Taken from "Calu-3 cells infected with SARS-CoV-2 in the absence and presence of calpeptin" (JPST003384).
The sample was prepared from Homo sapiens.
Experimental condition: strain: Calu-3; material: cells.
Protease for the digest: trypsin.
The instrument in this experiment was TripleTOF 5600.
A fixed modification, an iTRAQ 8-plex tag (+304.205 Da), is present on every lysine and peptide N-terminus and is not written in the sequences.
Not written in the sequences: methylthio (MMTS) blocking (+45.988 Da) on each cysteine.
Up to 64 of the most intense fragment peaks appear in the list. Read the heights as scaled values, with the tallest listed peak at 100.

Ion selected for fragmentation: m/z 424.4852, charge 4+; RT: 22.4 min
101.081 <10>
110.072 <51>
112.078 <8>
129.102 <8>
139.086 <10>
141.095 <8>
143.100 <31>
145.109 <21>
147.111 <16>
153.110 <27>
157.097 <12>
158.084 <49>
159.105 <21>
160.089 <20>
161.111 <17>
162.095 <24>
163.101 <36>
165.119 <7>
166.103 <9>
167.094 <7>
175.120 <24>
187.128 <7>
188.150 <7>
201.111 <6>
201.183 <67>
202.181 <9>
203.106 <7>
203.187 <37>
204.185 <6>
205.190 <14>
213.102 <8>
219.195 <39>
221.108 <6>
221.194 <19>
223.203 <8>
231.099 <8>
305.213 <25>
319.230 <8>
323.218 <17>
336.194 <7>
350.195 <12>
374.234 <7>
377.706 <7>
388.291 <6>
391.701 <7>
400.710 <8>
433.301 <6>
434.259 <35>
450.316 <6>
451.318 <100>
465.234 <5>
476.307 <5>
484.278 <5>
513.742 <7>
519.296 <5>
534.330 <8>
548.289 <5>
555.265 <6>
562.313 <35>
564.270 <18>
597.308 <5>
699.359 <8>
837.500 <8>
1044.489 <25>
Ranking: {"EQHTEDTVK": "secure"}
Precursor mass error: +1.2 ppm; Intensity explained: 32%; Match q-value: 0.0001; From protein: Leucine-rich repeat flightless-interacting protein 1 (LRRFIP1, Q32MZ4); Position in protein: 324-332; Species: Homo sapiens
Peak annotations:
101.081 <10> (none)
110.072 <51> (immonium H)
112.078 <8> (none)
129.102 <8> (none)
139.086 <10> (none)
141.095 <8> (none)
143.100 <31> (none)
145.109 <21> (none)
147.111 <16> (none)
153.110 <27> (none)
157.097 <12> (none)
158.084 <49> (none)
159.105 <21> (none)
160.089 <20> (none)
161.111 <17> (none)
162.095 <24> (none)
163.101 <36> (none)
165.119 <7> (none)
166.103 <9> (none)
167.094 <7> (none)
175.120 <24> (none)
187.128 <7> (none)
188.150 <7> (none)
201.111 <6> (none)
201.183 <67> (none)
202.181 <9> (none)
203.106 <7> (none)
203.187 <37> (none)
204.185 <6> (none)
205.190 <14> (none)
213.102 <8> (none)
219.195 <39> (none)
221.108 <6> (none)
221.194 <19> (none)
223.203 <8> (none)
231.099 <8> (none)
305.213 <25> (intact tag)
319.230 <8> (none)
323.218 <17> (none)
336.194 <7> (none)
350.195 <12> (b3 2+)
374.234 <7> (none)
377.706 <7> (none)
388.291 <6> (none)
391.701 <7> (b4-H2O 2+)
400.710 <8> (b4 2+)
433.301 <6> (none)
434.259 <35> (b1)
450.316 <6> (none)
451.318 <100> (y1)
465.234 <5> (b5 2+)
476.307 <5> (none)
484.278 <5> (none)
513.742 <7> (b6-H2O 2+)
519.296 <5> (none)
534.330 <8> (none)
548.289 <5> (none)
555.265 <6> (none)
562.313 <35> (b2)
564.270 <18> (b7-H2O 2+)
597.308 <5> (none)
699.359 <8> (b3)
837.500 <8> (none)
1044.489 <25> (b6)